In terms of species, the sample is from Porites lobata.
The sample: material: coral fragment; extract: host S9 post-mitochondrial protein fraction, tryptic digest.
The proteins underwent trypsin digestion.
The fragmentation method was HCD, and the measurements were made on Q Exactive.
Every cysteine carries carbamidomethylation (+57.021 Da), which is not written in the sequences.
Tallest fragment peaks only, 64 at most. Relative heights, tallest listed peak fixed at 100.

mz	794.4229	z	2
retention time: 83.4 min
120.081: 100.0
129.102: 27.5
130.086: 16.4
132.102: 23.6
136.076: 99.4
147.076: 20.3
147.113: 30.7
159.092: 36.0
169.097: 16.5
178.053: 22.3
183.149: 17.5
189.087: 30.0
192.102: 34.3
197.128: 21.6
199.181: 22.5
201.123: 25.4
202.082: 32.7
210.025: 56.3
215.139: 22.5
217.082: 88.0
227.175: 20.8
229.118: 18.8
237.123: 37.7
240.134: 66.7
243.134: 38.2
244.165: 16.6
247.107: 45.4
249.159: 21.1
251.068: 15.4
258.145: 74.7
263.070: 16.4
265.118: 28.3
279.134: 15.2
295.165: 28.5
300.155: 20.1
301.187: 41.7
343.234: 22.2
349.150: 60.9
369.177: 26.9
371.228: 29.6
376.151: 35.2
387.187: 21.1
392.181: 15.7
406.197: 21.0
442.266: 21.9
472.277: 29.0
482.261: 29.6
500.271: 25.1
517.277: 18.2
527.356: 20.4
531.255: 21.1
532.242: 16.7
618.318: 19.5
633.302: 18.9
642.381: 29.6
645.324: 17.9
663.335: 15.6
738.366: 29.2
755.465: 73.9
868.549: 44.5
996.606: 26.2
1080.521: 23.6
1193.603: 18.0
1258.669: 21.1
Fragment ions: 147.113 = y1, 244.165 = y2, 301.187 = y3, 527.356 = y5, 642.381 = y6, 755.465 = y7, 868.549 = y8, 996.606 = y9, 1258.669 = y11, 217.082 = b2, 129.102 = y1-H2O, 130.086 = y1-NH3, 189.087 = a2, 376.151 = int(IDM(ox))
Best match: SEIDM(ox)QILDLLGPK
Certainty: 99%
PTMs: oxidation on M5 | Theoretical neutral mass: 1586.8226 Da | Precursor error: +5.5 ppm | Bonds covered: 10 of 13 | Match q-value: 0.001 | Species: Porites lobata | Residues whose order the peaks leave open: S1-E2, D4-M5